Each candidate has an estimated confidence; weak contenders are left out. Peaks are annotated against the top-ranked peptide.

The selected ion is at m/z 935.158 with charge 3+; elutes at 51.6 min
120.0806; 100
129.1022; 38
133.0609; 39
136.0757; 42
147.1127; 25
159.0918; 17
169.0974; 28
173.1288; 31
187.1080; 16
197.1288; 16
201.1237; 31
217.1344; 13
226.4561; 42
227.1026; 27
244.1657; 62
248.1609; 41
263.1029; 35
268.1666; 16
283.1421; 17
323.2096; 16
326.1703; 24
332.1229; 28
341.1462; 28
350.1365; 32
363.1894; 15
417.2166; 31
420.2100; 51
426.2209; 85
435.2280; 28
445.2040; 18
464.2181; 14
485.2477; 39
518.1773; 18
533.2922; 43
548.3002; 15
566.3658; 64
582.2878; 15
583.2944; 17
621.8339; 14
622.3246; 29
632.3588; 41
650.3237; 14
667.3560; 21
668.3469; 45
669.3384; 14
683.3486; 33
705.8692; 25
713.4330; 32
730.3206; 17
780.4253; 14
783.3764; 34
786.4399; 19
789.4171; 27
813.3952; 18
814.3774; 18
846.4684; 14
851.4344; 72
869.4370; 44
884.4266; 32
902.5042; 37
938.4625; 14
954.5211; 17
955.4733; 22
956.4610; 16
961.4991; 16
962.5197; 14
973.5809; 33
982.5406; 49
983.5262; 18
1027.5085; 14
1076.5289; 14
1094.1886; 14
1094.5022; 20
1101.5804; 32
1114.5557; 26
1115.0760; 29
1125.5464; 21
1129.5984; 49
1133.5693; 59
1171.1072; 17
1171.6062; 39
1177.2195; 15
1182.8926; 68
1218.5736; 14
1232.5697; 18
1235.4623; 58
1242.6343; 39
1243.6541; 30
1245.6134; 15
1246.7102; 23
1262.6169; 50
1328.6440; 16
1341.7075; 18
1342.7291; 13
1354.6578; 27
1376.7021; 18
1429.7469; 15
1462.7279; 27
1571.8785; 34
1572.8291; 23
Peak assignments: 147.1127 (y1) | 248.1609 (y2) | 363.1894 (y3) | 420.2100 (y4) | 533.2922 (y5) | 632.3588 (y6) | 1076.5289 (y10) | 1133.5693 (y11) | 1262.6169 (y12) | 1462.7279 (y14) | 1114.5557 (y21++) | 1171.1072 (y22++) | 263.1029 (b2) | 350.1365 (b3) | 789.4171 (b7) | 902.5042 (b8) | 1242.6343 (b11) | 621.8339 (b11++) | 1341.7075 (b12) | 129.1022 (y1-H2O) | 332.1229 (b3-H2O) | 445.2040 (b4-H2O) | 982.5406 (b9-NH3) | 705.8692 (b13-H2O++) | 341.1462 (internal PQD) | 120.0806 (immonium F) | 1171.6062 (y22++ isotope)
Best match: FDSILGRLPQDVSLEGDDTIVIGDTK
Estimated confidence: 90%
Also possible: n/a
Calculated monoisotopic mass: 2802.4287 Da | Intensity explained: 33% | Cleavages seen: 17 of 25 | Residues the ladder does not order: F1-D2, G6-R7, P9-D11, S13-L14, D17-I20

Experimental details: Recorded for this sample: organism: Mycobacterium smegmatis; material: cell lysate immunoprecipitate; treatment: anti-FLAG pull-down; time: 12 h growth. The sample was digested using trypsin. Instrument = orbitrap; fragmentation = HCD.